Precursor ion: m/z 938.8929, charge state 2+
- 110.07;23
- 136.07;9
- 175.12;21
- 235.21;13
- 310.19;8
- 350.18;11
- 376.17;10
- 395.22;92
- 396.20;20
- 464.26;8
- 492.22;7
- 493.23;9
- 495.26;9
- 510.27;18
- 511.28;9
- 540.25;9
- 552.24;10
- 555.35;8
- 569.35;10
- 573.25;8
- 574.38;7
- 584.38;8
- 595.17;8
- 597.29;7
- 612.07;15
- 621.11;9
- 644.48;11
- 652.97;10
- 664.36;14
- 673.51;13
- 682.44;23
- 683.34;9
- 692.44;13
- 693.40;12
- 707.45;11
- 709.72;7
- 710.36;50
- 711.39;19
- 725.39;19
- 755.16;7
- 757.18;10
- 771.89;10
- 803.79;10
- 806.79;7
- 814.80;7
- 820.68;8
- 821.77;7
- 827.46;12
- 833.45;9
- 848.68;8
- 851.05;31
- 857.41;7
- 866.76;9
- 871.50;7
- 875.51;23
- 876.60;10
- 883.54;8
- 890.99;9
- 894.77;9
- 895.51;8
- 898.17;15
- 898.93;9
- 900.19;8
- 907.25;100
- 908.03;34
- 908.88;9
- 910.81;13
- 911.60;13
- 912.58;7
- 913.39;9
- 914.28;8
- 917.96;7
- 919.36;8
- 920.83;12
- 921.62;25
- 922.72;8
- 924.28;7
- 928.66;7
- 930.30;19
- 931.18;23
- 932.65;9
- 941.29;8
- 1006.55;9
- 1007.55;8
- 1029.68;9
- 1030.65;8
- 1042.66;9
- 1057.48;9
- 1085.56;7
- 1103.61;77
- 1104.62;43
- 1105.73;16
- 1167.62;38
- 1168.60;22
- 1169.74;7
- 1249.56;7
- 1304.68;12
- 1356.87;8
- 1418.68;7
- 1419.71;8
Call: LGTEGDHPSYM(ox)YDGYR
Confidence in the match: secure, 99%
Calculated mass: 1875.7734 Da; Explained intensity: 29%; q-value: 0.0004; Organism: Toxoplasma gondii; Measured neutral mass: 1875.771 Da
Explained peaks: 110.07 = immonium H, 136.07 = immonium Y, 175.12 = y1, 395.22 = y3, 396.20 = y3 13C, 492.22 = y4-H2O, 493.23 = y4-NH3, 510.27 = y4, 555.35 = b6-H2O, 573.25 = b6, 584.38 = y9++, 652.97 = y10++, 682.44 = a7, 692.44 = b7-H2O, 710.36 = b7, 711.39 = b7 13C, 1057.48 = b10, 1167.62 = y9, 1168.60 = y9 13C, 1304.68 = y10, 1419.71 = y11

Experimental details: Organism of origin: Toxoplasma gondii. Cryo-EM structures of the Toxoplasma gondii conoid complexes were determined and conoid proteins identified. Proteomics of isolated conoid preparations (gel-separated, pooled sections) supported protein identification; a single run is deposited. Protease: trypsin. The instrument in this experiment was Orbitrap Eclipse. Fragment tolerance: 0.5 m/z.